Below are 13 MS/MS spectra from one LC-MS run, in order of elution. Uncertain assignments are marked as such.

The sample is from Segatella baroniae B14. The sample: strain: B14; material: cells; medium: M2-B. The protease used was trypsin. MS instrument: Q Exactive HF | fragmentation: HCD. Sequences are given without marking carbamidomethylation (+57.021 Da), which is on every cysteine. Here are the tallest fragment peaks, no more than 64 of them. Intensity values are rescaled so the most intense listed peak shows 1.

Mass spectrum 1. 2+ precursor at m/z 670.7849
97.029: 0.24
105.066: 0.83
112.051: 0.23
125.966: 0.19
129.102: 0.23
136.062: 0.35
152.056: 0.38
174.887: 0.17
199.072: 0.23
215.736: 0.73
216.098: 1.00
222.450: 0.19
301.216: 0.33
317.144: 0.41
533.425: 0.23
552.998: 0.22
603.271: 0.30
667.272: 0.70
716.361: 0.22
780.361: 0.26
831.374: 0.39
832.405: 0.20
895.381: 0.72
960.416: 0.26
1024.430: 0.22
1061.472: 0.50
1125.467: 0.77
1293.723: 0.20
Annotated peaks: 667.272 is y6, 780.361 is y7 +L, 895.381 is y8 +D, 1024.430 is y9 +E, 1125.467 is y10 +T, 216.098 is b2 +SQ, 317.144 is b3 +T, 129.102 is y1-H2O, 603.271 is y6-CH4SO, 716.361 is y7-CH4SO, 1061.472 is y10-CH4SO, 199.072 is b2-NH3
Top hit: SQTEDLGDNSM[+15.9949]K [90%]
Formula: C51H85N15O25S; Monoisotopic mass: 1339.5562 Da; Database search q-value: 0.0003

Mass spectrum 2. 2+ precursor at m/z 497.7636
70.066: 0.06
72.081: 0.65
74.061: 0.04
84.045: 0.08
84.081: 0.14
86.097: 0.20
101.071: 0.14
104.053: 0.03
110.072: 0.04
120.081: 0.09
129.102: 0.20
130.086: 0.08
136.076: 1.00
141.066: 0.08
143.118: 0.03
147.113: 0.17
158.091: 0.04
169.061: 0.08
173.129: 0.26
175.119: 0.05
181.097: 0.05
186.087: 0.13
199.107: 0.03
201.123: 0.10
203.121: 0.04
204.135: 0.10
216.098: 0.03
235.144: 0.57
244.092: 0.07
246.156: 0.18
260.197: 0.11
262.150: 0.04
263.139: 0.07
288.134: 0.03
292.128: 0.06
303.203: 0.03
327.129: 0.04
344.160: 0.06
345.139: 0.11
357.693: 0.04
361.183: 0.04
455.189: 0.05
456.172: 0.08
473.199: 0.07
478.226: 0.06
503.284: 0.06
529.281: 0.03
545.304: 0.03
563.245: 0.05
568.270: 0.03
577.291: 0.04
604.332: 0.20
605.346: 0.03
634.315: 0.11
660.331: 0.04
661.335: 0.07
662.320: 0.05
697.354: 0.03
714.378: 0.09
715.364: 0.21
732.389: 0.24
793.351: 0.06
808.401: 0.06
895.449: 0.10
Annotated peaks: 147.113 is y1 +K, 260.197 is y2 +I, 503.284 is y4 +NE, 604.332 is y5 +T, 732.389 is y6 +Q, 895.449 is y7 +Y, 263.139 is b2 +VY, 129.102 is y1-H2O, 130.086 is y1-NH3, 714.378 is y6-H2O, 715.364 is y6-NH3, 357.693 is y6-H2O++, 235.144 is a2, 216.098 is int. TN, 244.092 is int. NE, 292.128 is int. YQ, 327.129 is int. TNE-H2O, 345.139 is int. TNE, 473.199 is int. QTNE, 72.081 is imm. V, 74.061 is imm. T, 84.045 is imm. E-H2O, 84.081 is imm. K-NH3, 86.097 is imm. L/I, 101.071 is imm. Q, 136.076 is imm. Y
Top hit: VYQTNEIK [99%]
Formula: C44H71N11O15; Monoisotopic mass: 993.5131 Da; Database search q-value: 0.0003

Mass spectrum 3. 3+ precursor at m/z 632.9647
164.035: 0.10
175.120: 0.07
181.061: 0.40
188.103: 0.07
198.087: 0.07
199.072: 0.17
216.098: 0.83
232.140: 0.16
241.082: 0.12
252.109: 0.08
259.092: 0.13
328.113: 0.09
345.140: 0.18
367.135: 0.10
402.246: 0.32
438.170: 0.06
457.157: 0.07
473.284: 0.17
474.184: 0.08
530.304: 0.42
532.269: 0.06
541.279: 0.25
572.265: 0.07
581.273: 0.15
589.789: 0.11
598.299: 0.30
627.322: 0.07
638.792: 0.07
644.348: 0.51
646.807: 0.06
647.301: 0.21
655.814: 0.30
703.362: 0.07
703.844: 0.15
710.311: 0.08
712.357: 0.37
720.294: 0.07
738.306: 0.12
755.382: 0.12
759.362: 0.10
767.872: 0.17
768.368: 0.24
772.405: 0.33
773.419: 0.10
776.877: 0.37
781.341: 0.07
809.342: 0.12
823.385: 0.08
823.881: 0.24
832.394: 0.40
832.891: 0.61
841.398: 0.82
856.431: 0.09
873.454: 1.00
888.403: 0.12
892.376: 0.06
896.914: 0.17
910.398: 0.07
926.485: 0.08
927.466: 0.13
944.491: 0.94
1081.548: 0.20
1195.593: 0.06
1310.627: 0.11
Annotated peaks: 175.120 is y1 +R, 232.140 is y2 +G, 402.246 is y4 +GL, 473.284 is y5 +A, 530.304 is y6 +G, 644.348 is y7 +N, 772.405 is y8 +Q, 873.454 is y9 +T, 944.491 is y10 +A, 1081.548 is y11 +H, 541.279 is y11++, 1195.593 is y12 +N, 598.299 is y12++, 1310.627 is y13 +D, 655.814 is y13++, 712.357 is y14++ +I, 776.877 is y15++ +E, 841.398 is y16++ +E, 216.098 is b2 +SQ, 345.140 is b3 +E, 474.184 is b4 +E, 627.322 is y7-NH3, 755.382 is y8-NH3, 856.431 is y9-NH3, 926.485 is y10-H2O, 927.466 is y10-NH3, 532.269 is y11-H2O++, 589.789 is y12-NH3++, 646.807 is y13-H2O++, 647.301 is y13-NH3++, 703.844 is y14-NH3++, 767.872 is y15-H2O++, 768.368 is y15-NH3++, 832.394 is y16-H2O++, 832.891 is y16-NH3++, 896.914 is y17-NH3++, 198.087 is b2-H2O, 199.072 is b2-NH3, 328.113 is b3-NH3, 457.157 is b4-NH3, 188.103 is a2, 241.082 is int. EE-H2O, 252.109 is int. NH, 259.092 is int. EE, 367.135 is int. DNH, 438.170 is int. DNHA
Top hit: SQEEIDNHATQNGAGLGR [99%]
Formula: C75H121N27O31; Monoisotopic mass: 1895.8722 Da; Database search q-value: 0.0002

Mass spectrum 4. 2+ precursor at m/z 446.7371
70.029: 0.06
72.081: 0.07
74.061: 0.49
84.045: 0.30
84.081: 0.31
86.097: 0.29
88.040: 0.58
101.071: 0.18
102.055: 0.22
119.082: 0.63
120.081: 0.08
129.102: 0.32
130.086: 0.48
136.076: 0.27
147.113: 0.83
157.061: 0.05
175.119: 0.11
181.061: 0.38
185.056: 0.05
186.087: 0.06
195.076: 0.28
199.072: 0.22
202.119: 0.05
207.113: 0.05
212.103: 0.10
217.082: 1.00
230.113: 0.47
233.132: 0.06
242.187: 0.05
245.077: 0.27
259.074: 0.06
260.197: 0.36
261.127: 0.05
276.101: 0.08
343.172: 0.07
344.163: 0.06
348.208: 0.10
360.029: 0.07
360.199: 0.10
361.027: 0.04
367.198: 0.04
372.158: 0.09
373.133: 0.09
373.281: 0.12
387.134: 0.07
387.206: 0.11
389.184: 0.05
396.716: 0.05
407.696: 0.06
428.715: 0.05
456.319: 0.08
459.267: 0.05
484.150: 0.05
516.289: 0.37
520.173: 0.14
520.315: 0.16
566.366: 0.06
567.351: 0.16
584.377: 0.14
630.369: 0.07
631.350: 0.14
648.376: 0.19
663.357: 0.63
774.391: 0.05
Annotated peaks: 175.119 is y1 +R, 360.199 is y3 +NA, 459.267 is y4 +V, 516.289 is y5 +G, 663.357 is y6 +F, 230.113 is b2 +TQ, 343.172 is y3-NH3, 774.391 is y7-NH3, 212.103 is b2-H2O, 74.061 is a1, 202.119 is a2, 72.081 is imm. V, 84.045 is imm. Q-NH3, 101.071 is imm. Q, 120.081 is imm. F
Top hit: TQFGVNAR [99%]
Formula: C38H61N13O12; Monoisotopic mass: 891.4563 Da; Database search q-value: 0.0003
Likely co-fragmented peptide: DEQM[+15.9949]ILK, 2+, precursor 446.72. Ions: 147.113 is y1, 245.077 is b2, 260.197 is y2, 373.133 is b3, 373.281 is y3, 520.173 is b4, 520.315 is y4, 648.376 is y5

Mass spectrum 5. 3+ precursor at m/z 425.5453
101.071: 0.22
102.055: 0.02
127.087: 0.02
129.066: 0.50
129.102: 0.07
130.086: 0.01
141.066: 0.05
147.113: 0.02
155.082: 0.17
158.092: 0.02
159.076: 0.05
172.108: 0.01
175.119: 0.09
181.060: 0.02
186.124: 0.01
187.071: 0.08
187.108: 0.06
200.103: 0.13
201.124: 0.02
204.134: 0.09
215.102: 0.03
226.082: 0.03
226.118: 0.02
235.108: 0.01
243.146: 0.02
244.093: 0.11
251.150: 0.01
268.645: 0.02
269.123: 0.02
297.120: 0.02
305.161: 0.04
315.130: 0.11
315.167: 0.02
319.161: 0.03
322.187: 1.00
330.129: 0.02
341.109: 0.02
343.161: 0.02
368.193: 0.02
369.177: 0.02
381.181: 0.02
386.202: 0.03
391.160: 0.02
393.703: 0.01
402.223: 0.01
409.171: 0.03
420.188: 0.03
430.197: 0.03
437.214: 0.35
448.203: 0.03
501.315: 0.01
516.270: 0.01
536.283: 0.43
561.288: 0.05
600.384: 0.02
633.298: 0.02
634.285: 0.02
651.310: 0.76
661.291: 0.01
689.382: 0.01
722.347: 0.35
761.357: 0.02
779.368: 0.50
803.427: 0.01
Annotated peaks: 147.113 is y1 +K, 204.134 is y2 +G, 319.161 is y3 +D, 448.203 is y4 +E, 561.288 is y5 +L, 689.382 is y6 +K, 803.427 is y7 +N, 516.270 is y9++ +DL, 244.093 is b2 +EN, 129.102 is y1-H2O, 130.086 is y1-NH3, 186.124 is y2-H2O, 187.108 is y2-NH3, 430.197 is y4-H2O, 393.703 is y7-NH3++, 226.082 is b2-H2O, 341.109 is b3-H2O, 102.055 is a1
Top hit: ENDLNKLEDGK [90%]
Formula: C52H87N15O22; Monoisotopic mass: 1273.6150 Da; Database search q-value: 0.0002
Likely co-fragmented peptide: AGADVDFR, 2+, precursor 425.71. Ions: 129.066 is b2, 175.119 is y1, 200.103 is b3, 315.130 is b4, 322.187 is y2, 437.214 is y3, 536.283 is y4, 651.310 is y5, 722.347 is y6, 779.368 is y7

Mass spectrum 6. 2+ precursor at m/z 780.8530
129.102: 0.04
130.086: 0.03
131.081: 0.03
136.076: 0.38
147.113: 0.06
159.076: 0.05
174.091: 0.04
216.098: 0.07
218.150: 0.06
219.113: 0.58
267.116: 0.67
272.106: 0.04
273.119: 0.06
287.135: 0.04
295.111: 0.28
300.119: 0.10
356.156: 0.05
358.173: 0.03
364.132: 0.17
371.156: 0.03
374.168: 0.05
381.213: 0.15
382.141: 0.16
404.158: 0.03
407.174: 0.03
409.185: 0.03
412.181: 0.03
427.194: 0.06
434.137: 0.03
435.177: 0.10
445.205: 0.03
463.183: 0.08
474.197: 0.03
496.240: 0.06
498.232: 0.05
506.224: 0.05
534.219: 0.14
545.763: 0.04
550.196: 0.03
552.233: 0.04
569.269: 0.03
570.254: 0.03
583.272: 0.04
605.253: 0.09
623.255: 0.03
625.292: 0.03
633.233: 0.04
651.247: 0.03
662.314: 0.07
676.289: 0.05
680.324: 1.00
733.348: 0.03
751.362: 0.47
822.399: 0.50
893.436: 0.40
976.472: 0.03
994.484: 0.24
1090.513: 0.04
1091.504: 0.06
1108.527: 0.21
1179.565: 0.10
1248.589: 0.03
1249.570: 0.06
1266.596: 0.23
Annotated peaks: 147.113 is y1 +K, 218.150 is y2 +A, 381.213 is y3 +Y, 496.240 is y4 +D, 583.272 is y5 +S, 680.324 is y6 +P, 751.362 is y7 +A, 822.399 is y8 +A, 893.436 is y9 +A, 994.484 is y10 +T, 1108.527 is y11 +N, 1179.565 is y12 +A, 1266.596 is y13 +S, 295.111 is b2 +YM, 382.141 is b3 +S, 129.102 is y1-H2O, 130.086 is y1-NH3, 662.314 is y6-H2O, 733.348 is y7-H2O, 976.472 is y10-H2O, 1090.513 is y11-H2O, 1091.504 is y11-NH3, 545.763 is y11-H2O++, 1248.589 is y13-H2O, 1249.570 is y13-NH3, 625.292 is y13-NH3++, 364.132 is b3-H2O, 550.196 is b5-NH3, 651.247 is b6-NH3, 267.116 is a2, 131.081 is int. SA-CO, 159.076 is int. SA, 216.098 is int. NT, 273.119 is int. SAN, 287.135 is int. ANT, 300.119 is int. PSD, 358.173 is int. ANTA, 371.156 is int. APSD, 374.168 is int. SANT, 404.158 is int. MSAN, 463.183 is int. PSDY, 534.219 is int. PSDYA, 136.076 is imm. Y
Top hit: YMSANTAAAPSDYAK [99%]
Formula: C67H101N17O24S; Monoisotopic mass: 1559.6926 Da; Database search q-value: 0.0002

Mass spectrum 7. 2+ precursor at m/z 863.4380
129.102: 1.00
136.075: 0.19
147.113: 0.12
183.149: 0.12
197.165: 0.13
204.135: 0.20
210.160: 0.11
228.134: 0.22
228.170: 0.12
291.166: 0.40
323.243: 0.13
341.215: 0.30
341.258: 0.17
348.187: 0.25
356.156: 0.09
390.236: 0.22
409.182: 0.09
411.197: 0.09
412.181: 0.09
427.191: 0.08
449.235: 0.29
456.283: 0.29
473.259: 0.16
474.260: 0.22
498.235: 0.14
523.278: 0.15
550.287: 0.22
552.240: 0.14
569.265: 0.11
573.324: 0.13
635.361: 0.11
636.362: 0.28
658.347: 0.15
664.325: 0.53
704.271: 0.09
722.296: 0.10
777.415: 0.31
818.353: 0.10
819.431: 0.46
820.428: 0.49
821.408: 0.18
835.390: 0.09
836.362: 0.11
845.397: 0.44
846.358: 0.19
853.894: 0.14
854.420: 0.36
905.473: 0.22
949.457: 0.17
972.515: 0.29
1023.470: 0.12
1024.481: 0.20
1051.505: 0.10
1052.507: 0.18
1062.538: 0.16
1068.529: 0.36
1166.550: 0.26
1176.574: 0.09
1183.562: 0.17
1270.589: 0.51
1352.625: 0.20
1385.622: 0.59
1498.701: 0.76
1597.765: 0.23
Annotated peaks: 147.113 is y1 +K, 204.135 is y2 +G, 291.166 is y3 +S, 348.187 is y4 +G, 449.235 is y5 +T, 550.287 is y6 +T, 664.325 is y7 +N, 777.415 is y8 +L, 905.473 is y9 +Q, 1068.529 is y10 +Y, 1183.562 is y11 +D, 1270.589 is y12 +S, 1385.622 is y13 +D, 1498.701 is y14 +I, 1597.765 is y15 +V, 228.170 is b2 +KV, 341.258 is b3 +I, 456.283 is b4 +D, 658.347 is b6 +SD, 821.408 is b7 +Y, 949.457 is b8 +Q, 1062.538 is b9 +L, 1176.574 is b10 +N, 129.102 is y1-H2O, 1051.505 is y10-NH3, 1166.550 is y11-NH3, 210.160 is b2-H2O, 323.243 is b3-H2O, 854.420 is precursor-H2O++, 228.134 is int. LN, 136.075 is imm. Y
Top hit: KVIDSDYQLNTTGSGK [99%]
Formula: C73H120N20O28; Monoisotopic mass: 1724.8581 Da; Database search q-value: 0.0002

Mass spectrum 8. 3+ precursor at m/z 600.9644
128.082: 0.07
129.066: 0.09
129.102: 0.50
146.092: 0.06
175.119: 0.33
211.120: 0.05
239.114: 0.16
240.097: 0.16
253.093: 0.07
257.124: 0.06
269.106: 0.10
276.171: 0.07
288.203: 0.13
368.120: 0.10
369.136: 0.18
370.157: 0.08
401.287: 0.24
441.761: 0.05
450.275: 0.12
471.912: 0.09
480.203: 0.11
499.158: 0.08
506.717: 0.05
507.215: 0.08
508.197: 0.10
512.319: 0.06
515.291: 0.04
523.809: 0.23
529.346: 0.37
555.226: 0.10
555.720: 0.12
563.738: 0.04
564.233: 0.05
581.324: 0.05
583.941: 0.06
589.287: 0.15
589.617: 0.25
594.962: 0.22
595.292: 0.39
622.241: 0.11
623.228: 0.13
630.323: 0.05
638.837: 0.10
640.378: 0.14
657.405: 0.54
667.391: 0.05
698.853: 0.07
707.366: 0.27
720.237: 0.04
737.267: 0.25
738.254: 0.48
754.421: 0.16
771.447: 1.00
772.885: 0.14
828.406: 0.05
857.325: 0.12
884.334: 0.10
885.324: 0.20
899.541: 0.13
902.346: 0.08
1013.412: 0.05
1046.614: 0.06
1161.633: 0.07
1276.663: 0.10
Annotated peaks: 175.119 is y1 +R, 288.203 is y2 +I, 401.287 is y3 +L, 529.346 is y4 +Q, 657.405 is y5 +Q, 771.447 is y6 +N, 899.541 is y7 +K, 450.275 is y7++, 1046.614 is y8 +F, 523.809 is y8++, 1161.633 is y9 +D, 581.324 is y9++, 1276.663 is y10 +D, 638.837 is y10++, 707.366 is y11++ +H, 471.912 is y11+++, 772.885 is y12++ +M, 257.124 is b2 +QQ, 902.346 is b7, 512.319 is y4-NH3, 640.378 is y5-NH3, 754.421 is y6-NH3, 441.761 is y7-NH3++, 515.291 is y8-NH3++, 630.323 is y10-NH3++, 698.853 is y11-NH3++, 828.406 is y13-NH3++, 239.114 is b2-H2O, 240.097 is b2-NH3, 370.157 is b3-H2O, 507.215 is b4-H2O, 508.197 is b4-NH3, 622.241 is b5-H2O, 623.228 is b5-NH3, 737.267 is b6-H2O, 738.254 is b6-NH3, 369.136 is b6-H2O++, 884.334 is b7-H2O, 885.324 is b7-NH3, 1013.412 is b8-NH3, 506.717 is b8-H2O++, 563.738 is b9-H2O++, 564.233 is b9-NH3++, 594.962 is precursor-H2O+++, 595.292 is precursor-NH3+++, 253.093 is int. HD, 269.106 is int. MH, 276.171 is int. FK, 368.120 is int. HDD, 499.158 is int. MHDD
Top hit: QQMHDDFKNQQLIR [99%]
Formula: C76H121N25O24S; Monoisotopic mass: 1799.8737 Da; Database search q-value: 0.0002

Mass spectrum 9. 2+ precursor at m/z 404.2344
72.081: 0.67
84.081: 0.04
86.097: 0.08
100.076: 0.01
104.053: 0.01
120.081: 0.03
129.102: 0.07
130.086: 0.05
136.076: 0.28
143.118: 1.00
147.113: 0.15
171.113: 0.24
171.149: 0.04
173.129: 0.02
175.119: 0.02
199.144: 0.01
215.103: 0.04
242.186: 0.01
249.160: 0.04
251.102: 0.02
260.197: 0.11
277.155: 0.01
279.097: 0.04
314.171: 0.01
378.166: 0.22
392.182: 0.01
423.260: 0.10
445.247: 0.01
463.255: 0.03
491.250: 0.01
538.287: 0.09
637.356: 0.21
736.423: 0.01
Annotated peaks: 147.113 is y1 +K, 260.197 is y2 +I, 423.260 is y3 +Y, 538.287 is y4 +D, 637.356 is y5 +V, 736.423 is y6 +V, 171.113 is b2 +AV, 129.102 is y1-H2O, 130.086 is y1-NH3, 143.118 is a2, 242.186 is a3, 171.149 is int. VV-CO, 199.144 is int. VV, 215.103 is int. VD, 249.160 is int. YI-CO, 251.102 is int. DY-CO, 277.155 is int. YI, 279.097 is int. DY, 314.171 is int. VVD, 378.166 is int. VDY, 392.182 is int. DYI, 491.250 is int. VDYI, 72.081 is imm. V, 84.081 is imm. K-NH3, 86.097 is imm. L/I, 136.076 is imm. Y
Top hit: AVVDYIK [99%]
Formula: C38H62N8O11; Monoisotopic mass: 806.4538 Da; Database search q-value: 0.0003

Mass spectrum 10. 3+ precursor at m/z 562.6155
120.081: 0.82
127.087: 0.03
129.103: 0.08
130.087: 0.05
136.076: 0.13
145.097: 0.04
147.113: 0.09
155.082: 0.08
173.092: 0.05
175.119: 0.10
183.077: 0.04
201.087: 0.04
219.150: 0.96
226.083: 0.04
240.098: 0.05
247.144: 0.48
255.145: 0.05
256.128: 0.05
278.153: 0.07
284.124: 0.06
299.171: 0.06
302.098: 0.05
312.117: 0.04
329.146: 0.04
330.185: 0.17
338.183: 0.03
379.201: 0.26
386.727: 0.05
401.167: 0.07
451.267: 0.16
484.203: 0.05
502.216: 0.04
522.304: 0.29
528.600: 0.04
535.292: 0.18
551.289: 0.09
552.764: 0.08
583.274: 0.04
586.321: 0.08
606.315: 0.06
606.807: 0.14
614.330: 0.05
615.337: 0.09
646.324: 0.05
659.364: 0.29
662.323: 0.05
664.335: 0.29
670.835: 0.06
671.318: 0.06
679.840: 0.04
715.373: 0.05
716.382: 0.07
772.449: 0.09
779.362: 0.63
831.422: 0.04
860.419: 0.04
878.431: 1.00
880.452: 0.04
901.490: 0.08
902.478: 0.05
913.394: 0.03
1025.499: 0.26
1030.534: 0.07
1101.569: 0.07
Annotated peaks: 147.113 is y1 +K, 586.321 is y5, 831.422 is y8 +SGT, 129.103 is y1-H2O, 130.087 is y1-NH3
Top hit: IDDAQQIASGTPLNDK [60%]
Likely co-fragmented peptide: VFVDEGVTMK, 2+, precursor 562.79. Ions: 247.144 is b2, 278.153 is y2, 379.201 is y3, 535.292 is y5, 664.335 is y6, 779.362 is y7, 878.431 is y8, 1025.499 is y9

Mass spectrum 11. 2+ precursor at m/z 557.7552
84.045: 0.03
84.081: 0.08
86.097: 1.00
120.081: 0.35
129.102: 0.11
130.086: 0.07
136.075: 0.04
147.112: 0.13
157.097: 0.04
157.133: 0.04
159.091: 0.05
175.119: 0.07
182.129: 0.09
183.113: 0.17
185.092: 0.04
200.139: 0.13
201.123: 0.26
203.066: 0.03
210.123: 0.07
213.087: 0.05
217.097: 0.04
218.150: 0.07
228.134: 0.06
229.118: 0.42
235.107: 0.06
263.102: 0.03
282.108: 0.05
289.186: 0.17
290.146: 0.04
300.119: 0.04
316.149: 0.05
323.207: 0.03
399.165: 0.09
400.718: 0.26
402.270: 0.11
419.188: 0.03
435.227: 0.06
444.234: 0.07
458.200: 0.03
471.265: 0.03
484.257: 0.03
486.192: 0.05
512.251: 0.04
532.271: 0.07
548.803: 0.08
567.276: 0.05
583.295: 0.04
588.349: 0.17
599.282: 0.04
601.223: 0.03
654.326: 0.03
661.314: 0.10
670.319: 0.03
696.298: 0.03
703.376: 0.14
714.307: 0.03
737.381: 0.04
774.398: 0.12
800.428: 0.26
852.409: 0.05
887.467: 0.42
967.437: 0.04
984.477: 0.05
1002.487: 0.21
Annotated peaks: 147.112 is y1 +K, 567.276 is y5, 737.381 is y7 +GL, 852.409 is y8 +D, 967.437 is y9 +D, 263.102 is b2 +FD, 129.102 is y1-H2O, 130.086 is y1-NH3, 235.107 is a2, 228.134 is int. GLG, 84.045 is imm. E-H2O, 84.081 is imm. K-NH3, 86.097 is imm. L/I, 120.081 is imm. F
Top hit: FDDGLGSFEK [99%]
Formula: C50H71N11O18; Monoisotopic mass: 1113.4979 Da; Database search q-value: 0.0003
Likely co-fragmented peptide: IDSPDWIAAK, 2+, precursor 558.29. Ions: 218.150 is y2, 229.118 is b2, 289.186 is y3, 316.149 is b3, 402.270 is y4, 588.349 is y5, 703.376 is y6, 714.307 is b6, 800.428 is y7, 1002.487 is y9

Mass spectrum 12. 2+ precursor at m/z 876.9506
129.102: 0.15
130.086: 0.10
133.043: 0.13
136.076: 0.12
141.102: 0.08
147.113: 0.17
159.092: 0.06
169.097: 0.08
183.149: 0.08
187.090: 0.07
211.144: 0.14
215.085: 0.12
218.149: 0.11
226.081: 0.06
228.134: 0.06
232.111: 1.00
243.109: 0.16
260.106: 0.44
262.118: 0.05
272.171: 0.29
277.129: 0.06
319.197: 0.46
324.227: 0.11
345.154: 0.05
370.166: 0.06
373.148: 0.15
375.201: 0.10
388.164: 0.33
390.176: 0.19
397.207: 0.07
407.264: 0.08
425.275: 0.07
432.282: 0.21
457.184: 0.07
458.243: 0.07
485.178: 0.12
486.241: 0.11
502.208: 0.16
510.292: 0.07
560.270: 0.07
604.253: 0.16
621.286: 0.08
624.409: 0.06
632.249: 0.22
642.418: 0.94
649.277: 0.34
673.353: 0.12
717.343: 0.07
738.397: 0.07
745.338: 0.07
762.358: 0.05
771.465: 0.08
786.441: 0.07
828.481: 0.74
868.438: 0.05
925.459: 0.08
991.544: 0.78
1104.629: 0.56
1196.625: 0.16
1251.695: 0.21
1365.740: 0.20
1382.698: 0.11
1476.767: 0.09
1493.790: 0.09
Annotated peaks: 147.113 is y1 +K, 218.149 is y2 +A, 319.197 is y3 +T, 432.282 is y4 +I, 642.418 is y6 +PL, 771.465 is y7 +E, 828.481 is y8 +G, 991.544 is y9 +Y, 1104.629 is y10 +L, 1251.695 is y11 +F, 1365.740 is y12 +N, 1493.790 is y13 +Q, 260.106 is b2 +CV, 388.164 is b3 +Q, 502.208 is b4 +N, 649.277 is b5 +F, 762.358 is b6 +L, 129.102 is y1-H2O, 130.086 is y1-NH3, 624.409 is y6-H2O, 1476.767 is y13-NH3, 738.397 is y13-H2O++, 485.178 is b4-NH3, 632.249 is b5-NH3, 745.338 is b6-NH3, 133.043 is a1, 232.111 is a2, 868.438 is precursor-NH3++, 183.149 is int. PL-CO, 211.144 is int. PL, 228.134 is int. VQ, 243.109 is int. QN, 262.118 is int. NF, 324.227 is int. PLI, 375.201 is int. NFL, 390.176 is int. QNF, 397.207 is int. GEPL, 425.275 is int. PLIT, 136.076 is imm. Y
Top hit: CVQNFLYGEPLITAK [99%]
Formula: C80H125N19O23S; Monoisotopic mass: 1751.8916 Da; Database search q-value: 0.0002

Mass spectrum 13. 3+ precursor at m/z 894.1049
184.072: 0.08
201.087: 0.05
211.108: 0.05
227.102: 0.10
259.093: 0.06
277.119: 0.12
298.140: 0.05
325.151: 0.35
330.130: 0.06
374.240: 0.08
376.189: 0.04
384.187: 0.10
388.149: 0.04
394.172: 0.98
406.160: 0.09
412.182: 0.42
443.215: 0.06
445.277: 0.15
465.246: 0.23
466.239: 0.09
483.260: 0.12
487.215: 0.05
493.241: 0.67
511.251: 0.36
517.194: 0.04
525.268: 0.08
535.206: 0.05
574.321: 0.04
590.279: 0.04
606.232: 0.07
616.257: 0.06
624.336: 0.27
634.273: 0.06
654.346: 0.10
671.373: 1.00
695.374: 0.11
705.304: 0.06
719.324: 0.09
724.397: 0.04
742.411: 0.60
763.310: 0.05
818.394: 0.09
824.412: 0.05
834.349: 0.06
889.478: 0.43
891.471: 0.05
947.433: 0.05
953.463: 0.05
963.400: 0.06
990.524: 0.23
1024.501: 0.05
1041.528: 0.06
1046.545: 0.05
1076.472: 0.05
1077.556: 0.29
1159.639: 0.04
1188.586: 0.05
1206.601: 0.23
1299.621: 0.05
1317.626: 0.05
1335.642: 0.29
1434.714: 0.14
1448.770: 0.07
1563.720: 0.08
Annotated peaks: 374.240 is y3 +NLK, 445.277 is y4 +A, 574.321 is y5 +E, 671.373 is y6 +P, 742.411 is y7 +A, 889.478 is y8 +F, 990.524 is y9 +T, 1077.556 is y10 +S, 1206.601 is y11 +E, 1335.642 is y12 +E, 1434.714 is y13 +V, 818.394 is y22+++, 654.346 is y6-NH3, 724.397 is y7-H2O, 1188.586 is y11-H2O, 1317.626 is y12-H2O, 211.108 is b2-NH3, 325.151 is b3-NH3, 412.182 is b4-NH3, 511.251 is b5-NH3, 624.336 is b6-NH3, 695.374 is b7-NH3, 824.412 is b8-NH3, 953.463 is b9-NH3, 201.087 is int. AE, 227.102 is int. PE, 259.093 is int. EE, 277.119 is int. EF, 298.140 is int. APE, 330.130 is int. AEE, 376.189 is int. FEV, 388.149 is int. EEF-H2O, 406.160 is int. EEF, 443.215 is int. LAEE, 525.268 is int. PEANL, 535.206 is int. EEFE
Top hit: QVNSVLAEEFEVEESTFAPEANLK [90%]
Formula: C118H182N28O43; Monoisotopic mass: 2679.2916 Da; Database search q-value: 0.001